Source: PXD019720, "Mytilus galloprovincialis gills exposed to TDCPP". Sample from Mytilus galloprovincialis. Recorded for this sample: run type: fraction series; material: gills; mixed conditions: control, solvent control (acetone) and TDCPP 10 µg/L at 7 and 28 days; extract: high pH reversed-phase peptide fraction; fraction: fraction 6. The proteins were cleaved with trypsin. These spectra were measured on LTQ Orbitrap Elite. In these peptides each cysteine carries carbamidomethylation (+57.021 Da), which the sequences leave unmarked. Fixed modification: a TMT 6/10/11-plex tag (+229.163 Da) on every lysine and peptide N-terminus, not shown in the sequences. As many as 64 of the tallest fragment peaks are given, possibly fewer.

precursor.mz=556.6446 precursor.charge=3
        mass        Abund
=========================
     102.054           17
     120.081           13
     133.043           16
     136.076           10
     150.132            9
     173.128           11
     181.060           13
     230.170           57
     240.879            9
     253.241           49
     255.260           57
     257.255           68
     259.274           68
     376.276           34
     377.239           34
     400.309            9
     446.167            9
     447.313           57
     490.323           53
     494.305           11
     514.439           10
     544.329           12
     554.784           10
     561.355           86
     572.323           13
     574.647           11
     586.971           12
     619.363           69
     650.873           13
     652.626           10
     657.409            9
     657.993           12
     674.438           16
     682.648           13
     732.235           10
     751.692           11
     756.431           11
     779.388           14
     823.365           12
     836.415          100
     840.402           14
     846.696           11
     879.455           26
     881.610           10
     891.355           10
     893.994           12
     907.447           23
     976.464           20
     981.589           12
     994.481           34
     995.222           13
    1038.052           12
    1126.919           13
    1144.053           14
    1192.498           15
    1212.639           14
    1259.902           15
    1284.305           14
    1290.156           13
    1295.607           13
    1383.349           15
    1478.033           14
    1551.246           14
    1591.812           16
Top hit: FLECGASLNAK
How sure: 99%
Alternative assignments: n/a
PTMs: only the fixed ones | Monoisotopic mass: 1666.9118 Da | Error: +0.1 ppm | Source protein: CUB domain-containing protein (MGAL_10B092198, A0A8B6EFL6) | Position in protein: 537-547 | Precursor neutral mass: 1666.912 Da
Peaks accounted for: 376.276: y1+ | 447.313: y2+ | 561.355: y3+ | 674.438: y4+ | 377.239: b1+ | 490.323: b2+ | 619.363: b3+ | 779.388: b4+ | 836.415: b5+ | 907.447: b6+ | 994.481: b7+ | 544.329: y3-NH3+ | 657.409: y4-NH3+ | 976.464: b7-H2O+ | 879.455: a6+ | 102.054: immonium E | 120.081: immonium F | 133.043: immonium C(cam) | 230.170: whole tag